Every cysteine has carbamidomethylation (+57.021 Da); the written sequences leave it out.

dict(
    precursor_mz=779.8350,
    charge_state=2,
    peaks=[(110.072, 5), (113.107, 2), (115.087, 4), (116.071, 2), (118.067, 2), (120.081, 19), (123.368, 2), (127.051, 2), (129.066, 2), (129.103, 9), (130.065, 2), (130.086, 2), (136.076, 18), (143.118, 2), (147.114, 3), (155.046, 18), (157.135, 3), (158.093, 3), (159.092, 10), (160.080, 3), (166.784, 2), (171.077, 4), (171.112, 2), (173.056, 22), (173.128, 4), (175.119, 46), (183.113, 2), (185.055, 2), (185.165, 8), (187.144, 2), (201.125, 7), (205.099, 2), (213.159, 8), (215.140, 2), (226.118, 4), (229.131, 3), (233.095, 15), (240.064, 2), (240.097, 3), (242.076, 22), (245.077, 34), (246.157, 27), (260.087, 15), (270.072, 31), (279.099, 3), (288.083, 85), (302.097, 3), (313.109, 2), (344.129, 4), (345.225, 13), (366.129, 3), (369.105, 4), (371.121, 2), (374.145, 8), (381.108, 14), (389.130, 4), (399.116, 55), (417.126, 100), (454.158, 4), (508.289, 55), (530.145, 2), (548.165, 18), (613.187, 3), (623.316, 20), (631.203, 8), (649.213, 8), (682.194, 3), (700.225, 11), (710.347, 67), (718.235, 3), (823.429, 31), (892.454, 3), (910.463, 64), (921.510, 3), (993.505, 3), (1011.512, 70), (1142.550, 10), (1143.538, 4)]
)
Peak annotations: y1 at 175.119 | y2 at 246.157 | y3 at 345.225 | y4 at 508.289 | y5 at 623.316 | y6 at 710.347 | y7 at 823.429 | y8 at 910.463 | y9 at 1011.512 | y10 at 1142.550 | b2 at 173.056 | b3 at 288.083 | b4 at 417.126 | b5 at 548.165 | b6 at 649.213 | y1-NH3 at 158.093 | y2-NH3 at 229.131 | y8-H2O at 892.454 | y9-H2O at 993.505 | b2-H2O at 155.046 | b3-H2O at 270.072 | b4-H2O at 399.116 | b6-H2O at 631.203 | b7-H2O at 718.235 | a3 at 260.087 | a4 at 389.130 | int VA-CO at 143.118 | int VA at 171.112 | int SL-CO at 173.128 | int SL-H2O at 183.113 | int SL at 201.125 | int MT-CO at 205.099 | int MT at 233.095 | int DE at 245.077 | int DY at 279.099 | int GDE at 302.097 | int SDY at 366.129 | imm. Y at 136.076
First choice: [+27.9949]-SGDEMTSLSDYVAR (moderate, 80%); S[+27.9949]GDEMTSLSDYVAR (very weak, 5%)
Localization is not certain.
Species: Sordaria macrospora

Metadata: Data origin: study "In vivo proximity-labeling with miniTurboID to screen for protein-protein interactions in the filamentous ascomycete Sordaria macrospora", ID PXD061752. Sample: Sordaria macrospora. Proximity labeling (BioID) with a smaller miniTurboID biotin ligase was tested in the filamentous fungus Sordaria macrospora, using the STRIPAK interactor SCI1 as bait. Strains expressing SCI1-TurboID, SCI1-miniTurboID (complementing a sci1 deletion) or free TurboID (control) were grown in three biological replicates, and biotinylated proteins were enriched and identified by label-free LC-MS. Protein cleavage by trypsin. The instrument was Q Exactive HF. Fragment peaks have been charge-reduced to 1+ wherever their charge could be determined.